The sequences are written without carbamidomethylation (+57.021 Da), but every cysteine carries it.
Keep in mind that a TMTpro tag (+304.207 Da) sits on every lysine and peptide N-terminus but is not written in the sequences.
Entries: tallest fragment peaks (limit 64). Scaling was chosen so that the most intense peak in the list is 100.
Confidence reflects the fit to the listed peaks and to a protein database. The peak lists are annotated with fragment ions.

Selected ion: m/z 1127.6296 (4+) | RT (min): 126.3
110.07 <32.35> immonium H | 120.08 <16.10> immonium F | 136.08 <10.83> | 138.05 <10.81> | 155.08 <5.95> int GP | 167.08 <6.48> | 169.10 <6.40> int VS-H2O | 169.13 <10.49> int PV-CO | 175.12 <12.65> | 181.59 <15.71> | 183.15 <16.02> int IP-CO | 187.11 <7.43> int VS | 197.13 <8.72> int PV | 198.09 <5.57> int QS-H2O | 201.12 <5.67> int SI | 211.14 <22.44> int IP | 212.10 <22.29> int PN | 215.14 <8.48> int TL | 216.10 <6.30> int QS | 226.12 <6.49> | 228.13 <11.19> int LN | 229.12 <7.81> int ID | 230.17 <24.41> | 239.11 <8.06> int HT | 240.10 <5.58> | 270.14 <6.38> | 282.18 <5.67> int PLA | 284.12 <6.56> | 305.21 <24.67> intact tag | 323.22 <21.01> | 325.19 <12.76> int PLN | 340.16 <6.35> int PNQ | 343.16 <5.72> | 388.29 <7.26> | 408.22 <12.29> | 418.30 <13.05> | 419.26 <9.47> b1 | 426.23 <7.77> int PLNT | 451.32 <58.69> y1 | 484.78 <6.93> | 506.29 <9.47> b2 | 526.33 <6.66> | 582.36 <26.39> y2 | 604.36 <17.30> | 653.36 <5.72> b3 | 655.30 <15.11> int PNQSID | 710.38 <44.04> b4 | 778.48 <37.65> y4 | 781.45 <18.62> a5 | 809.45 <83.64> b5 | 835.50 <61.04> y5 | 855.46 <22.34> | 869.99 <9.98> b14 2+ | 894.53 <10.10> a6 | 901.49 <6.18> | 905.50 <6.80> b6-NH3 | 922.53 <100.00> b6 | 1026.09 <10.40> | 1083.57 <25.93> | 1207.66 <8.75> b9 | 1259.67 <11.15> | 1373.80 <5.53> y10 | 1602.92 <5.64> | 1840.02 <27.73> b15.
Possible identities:
1. NSFGVIPSTPLAIHTPLMPNQSIDVSLPLNTLGPVMK (probable)
Modified residues: only the fixed ones | Calculated monoisotopic mass: 4506.4879 Da | Protein: AP-2 complex subunit beta (Ap2b1, Q9DBG3) | Species: Mus musculus

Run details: Source organism: Mus musculus. Recorded for this sample: material: chondrocytes; extract: total protein (unenriched); fraction: 09. Proteolysis was carried out with trypsin. Instrument of acquisition: Orbitrap Fusion Lumos.